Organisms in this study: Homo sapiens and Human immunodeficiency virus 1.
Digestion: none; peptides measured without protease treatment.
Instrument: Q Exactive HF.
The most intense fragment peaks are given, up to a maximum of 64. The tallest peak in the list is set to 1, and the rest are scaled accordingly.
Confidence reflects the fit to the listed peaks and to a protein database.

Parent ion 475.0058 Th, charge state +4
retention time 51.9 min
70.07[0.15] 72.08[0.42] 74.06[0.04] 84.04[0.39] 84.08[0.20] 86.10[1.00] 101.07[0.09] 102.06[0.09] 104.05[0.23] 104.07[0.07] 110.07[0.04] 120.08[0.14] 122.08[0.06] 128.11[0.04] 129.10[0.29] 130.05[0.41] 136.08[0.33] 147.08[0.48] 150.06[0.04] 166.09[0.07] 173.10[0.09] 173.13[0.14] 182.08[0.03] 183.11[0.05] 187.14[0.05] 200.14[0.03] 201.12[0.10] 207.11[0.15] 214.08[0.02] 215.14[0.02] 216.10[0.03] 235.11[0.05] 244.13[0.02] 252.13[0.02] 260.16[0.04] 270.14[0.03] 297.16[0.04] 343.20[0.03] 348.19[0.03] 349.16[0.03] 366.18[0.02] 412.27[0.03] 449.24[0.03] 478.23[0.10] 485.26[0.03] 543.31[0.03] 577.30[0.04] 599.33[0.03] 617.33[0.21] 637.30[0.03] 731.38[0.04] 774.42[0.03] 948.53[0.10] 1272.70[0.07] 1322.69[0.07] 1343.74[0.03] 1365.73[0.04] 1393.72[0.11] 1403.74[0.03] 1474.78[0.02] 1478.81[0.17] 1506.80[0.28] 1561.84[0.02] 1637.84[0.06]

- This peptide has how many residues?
  The peptide has 17 residues.

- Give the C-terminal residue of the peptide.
  That is glutamine (Q).

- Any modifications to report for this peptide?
  None to report.

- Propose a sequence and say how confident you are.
  YAKDVKFGADARALMLQ, 0.99

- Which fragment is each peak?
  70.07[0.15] [?] 72.08[0.42] [imm V] 74.06[0.04] [?] 84.04[0.39] [imm Q-NH3] 84.08[0.20] [imm K-NH3] 86.10[1.00] [imm L/I] 101.07[0.09] [imm Q] 102.06[0.09] [?] 104.05[0.23] [imm M] 104.07[0.07] [?] 110.07[0.04] [?] 120.08[0.14] [imm F] 122.08[0.06] [?] 128.11[0.04] [?] 129.10[0.29] [?] 130.05[0.41] [y1-NH3] 136.08[0.33] [imm Y] 147.08[0.48] [y1] 150.06[0.04] [?] 166.09[0.07] [?] 173.10[0.09] [?] 173.13[0.14] [?] 182.08[0.03] [?] 183.11[0.05] [?] 187.14[0.05] [?] 200.14[0.03] [int. AK] 201.12[0.10] [?] 207.11[0.15] [a2] 214.08[0.02] [?] 215.14[0.02] [?] 216.10[0.03] [?] 235.11[0.05] [b2] 244.13[0.02] [int. KD] 252.13[0.02] [?] 260.16[0.04] [y2] 270.14[0.03] [?] 297.16[0.04] [?] 343.20[0.03] [int. KDV] 348.19[0.03] [?] 349.16[0.03] [?] 366.18[0.02] [?] 412.27[0.03] [int. ARAL] 449.24[0.03] [?] 478.23[0.10] [b4] 485.26[0.03] [?] 543.31[0.03] [?] 577.30[0.04] [b5] 599.33[0.03] [?] 617.33[0.21] [?] 637.30[0.03] [?] 731.38[0.04] [?] 774.42[0.03] [?] 948.53[0.10] [?] 1272.70[0.07] [?] 1322.69[0.07] [b12] 1343.74[0.03] [?] 1365.73[0.04] [a13] 1393.72[0.11] [b13] 1403.74[0.03] [?] 1474.78[0.02] [?] 1478.81[0.17] [a14] 1506.80[0.28] [b14] 1561.84[0.02] [?] 1637.84[0.06] [b15]

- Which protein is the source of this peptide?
  60 kDa heat shock protein, mitochondrial (HSPD1, P10809, Homo sapiens), residues 26 to 42.

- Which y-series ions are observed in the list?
  y1 and y2.